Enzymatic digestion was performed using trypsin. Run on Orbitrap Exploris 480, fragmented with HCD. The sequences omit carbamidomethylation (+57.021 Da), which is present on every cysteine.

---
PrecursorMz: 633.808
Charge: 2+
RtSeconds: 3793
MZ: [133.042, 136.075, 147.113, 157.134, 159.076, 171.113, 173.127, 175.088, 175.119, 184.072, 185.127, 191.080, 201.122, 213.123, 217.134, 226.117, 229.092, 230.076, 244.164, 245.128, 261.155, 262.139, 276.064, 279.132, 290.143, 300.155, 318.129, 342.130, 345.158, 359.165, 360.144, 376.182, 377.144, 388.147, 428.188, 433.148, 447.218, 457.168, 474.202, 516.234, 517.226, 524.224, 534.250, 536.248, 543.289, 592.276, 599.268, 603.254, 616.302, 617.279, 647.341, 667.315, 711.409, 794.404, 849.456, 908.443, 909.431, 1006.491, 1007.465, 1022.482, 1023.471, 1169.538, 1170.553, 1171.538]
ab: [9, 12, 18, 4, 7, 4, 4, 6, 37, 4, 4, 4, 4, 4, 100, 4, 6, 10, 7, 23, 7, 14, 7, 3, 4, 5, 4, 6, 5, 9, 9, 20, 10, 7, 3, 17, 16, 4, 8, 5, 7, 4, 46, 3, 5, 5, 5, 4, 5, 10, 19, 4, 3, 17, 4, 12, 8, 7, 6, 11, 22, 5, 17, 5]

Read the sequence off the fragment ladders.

For the precursor at m/z 633.808 in charge state 2+, the neutral mass is 1265.601 Da.

For the y series, read from the C-terminus and start from water plus a proton (19.018):
y1 147.113: +128.095 = K
y2 262.139: +115.026 = D
y3 376.182: +114.043 = N
y4 447.218: +71.036 = A
y5 534.250: +87.032 = S
y6 647.341: +113.091 = L/I
y7 794.404: +147.063 = F
y8 908.443: +114.039 = N
y9 1022.482: +114.039 = N
Interval from the last y ion to the full peptide (MH+): 244.13 = a gap (could be F + P, or L/I + M, in either order)

b ions in order from the N-terminus, measured from a proton (1.007):
b2 245.128: +244.121 = a gap (could be F + P, or L/I + M, in either order)
b3 359.165: +114.037 = N

Combined: [244.121 Da]NNFLSANDK. These steps give only the mass of each gap. Each L may be isoleucine.

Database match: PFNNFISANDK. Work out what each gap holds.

244.121 Da is PF, whose residues add up to 244.121.
Whole peptide: calculated 1265.604 Da, measured 1265.601.

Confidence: near certain
Assignments: 147.11: y1, 262.14: y2, 376.18: y3, 447.22: y4, 534.25: y5, 647.34: y6, 794.40: y7, 908.44: y8, 1022.48: y9, 245.13: b2, 359.17: b3, 516.23: y5-H2O, 517.23: y5-NH3, 603.25: b5-NH3, 217.13: a2, 159.08: int. SA, 173.13: int. IS-CO, 201.12: int. IS, 229.09: int. NN, 230.08: int. ND, 388.15: int. SAND